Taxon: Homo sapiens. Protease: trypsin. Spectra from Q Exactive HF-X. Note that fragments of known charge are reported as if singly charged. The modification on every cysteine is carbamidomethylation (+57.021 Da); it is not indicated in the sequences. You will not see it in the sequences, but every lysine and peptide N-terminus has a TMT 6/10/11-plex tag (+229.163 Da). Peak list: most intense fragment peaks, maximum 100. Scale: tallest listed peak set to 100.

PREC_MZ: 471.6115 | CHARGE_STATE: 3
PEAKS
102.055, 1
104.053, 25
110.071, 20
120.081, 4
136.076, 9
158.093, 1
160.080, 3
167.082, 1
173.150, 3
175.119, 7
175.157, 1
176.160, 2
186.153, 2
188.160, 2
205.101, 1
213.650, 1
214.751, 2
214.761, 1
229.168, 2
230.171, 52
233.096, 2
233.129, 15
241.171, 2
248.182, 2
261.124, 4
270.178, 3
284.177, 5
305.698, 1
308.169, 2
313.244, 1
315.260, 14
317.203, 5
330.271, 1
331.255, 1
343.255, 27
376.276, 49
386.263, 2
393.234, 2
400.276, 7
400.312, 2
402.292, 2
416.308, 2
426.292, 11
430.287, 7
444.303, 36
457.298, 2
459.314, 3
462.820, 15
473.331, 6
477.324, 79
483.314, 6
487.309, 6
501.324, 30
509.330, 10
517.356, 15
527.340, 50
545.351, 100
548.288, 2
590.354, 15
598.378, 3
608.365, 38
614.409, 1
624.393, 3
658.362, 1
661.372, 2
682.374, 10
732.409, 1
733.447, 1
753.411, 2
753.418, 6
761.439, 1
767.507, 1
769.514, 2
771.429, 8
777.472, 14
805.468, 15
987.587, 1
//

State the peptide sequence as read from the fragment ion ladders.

The 3+ precursor at m/z 471.6115 corresponds to a neutral mass of 1411.813 Da.

The y series goes from the C-terminus, and its starting value is water plus a proton (19.018):
y1 376.276: +357.258 = K(+229.16)
y2 477.324: +101.048 = T
y3 608.365: +131.041 = M
y4 771.429: +163.064 = Y
Step from the last y ion to MH+: 641.39 = an unresolved gap

b ladder from the N-terminus, baseline proton = 1.007:
b1 343.255: +342.248 = L/I with the terminal +229.16
b2 444.303: +101.048 = T
b3 545.351: +101.048 = T
b5 805.468: +260.117 = a gap, perhaps L/I + M(+15.99), or P + Y
Remainder from the last b ion to MH+ minus water: 589.34 = an unresolved gap

The complement of y 771.429 lies 97.05 from b 545.351: P

The spectrum matches ITTPYMTK, whose calculated mass is 1411.815 Da. Telling L from I takes more than these masses.

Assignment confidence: firm
Marked peaks: M immonium = 104.053, Y immonium = 136.076, internal MT-CO = 205.101, whole tag = 230.171, internal MT = 233.096, internal PY-CO = 233.129, internal PY = 261.124, a1 = 315.260, b1 = 343.255, y1 = 376.276, a2 = 416.308, b2-H2O = 426.292, b2 = 444.303, y2-H2O = 459.314, y2 = 477.324, a3 = 517.356, b3-H2O = 527.340, b3 = 545.351, y3-H2O = 590.354, y3 = 608.365, b4-H2O = 624.393, y4-H2O = 753.418, y4 = 771.429, a5 = 777.472, b5 = 805.468